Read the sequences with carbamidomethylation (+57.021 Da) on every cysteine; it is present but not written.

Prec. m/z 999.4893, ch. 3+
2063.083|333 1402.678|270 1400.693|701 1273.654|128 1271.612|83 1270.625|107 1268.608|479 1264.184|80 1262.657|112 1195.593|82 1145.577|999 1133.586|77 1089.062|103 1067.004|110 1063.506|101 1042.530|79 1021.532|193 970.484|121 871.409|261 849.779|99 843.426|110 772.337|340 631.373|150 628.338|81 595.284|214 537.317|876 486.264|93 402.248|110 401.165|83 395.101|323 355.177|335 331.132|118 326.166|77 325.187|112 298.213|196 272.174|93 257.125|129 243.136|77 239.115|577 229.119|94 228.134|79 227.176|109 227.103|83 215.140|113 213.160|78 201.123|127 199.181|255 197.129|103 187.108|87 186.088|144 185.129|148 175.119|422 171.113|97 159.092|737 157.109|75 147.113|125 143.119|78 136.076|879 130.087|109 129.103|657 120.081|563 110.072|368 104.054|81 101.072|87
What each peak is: 147.113 (y1); 772.337 (y7); 871.409 (y8); 970.484 (y9); 1063.506 (y20²⁺); 187.108 (b2); 486.264 (b4); 129.103 (y1-H2O); 130.087 (y1-NH3); 355.177 (b3-H2O); 1400.693 (b14-H2O); 186.088 (internal GGA); 228.134 (internal LGG); 110.072 (immonium H); 136.076 (immonium Y); 159.092 (immonium W)
Leading candidate: VSWLTLGGGAVDVYTESGYAVVGVDGHCK (90%)
Modifications: only the fixed ones
Formula: C133H202N34O43S
Calculated mass: 2995.4386 Da
Precursor error: +2.5 ppm
Explained intensity: 36%
Cleavages seen: 7 of 28
Taxon: Trypanosoma brucei
Residues whose order the peaks leave open: V1-S2, W3-L4, T5-G9, A10-A20, G23-C28

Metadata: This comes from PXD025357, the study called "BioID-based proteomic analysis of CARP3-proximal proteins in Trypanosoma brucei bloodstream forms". Taxon: Trypanosoma brucei. Sample details: material: cells; time: bloodstream form. The digestion used trypsin. Analysis was carried out on Q Exactive. Fragments with a clear isotope pattern were recalculated as singly charged ions.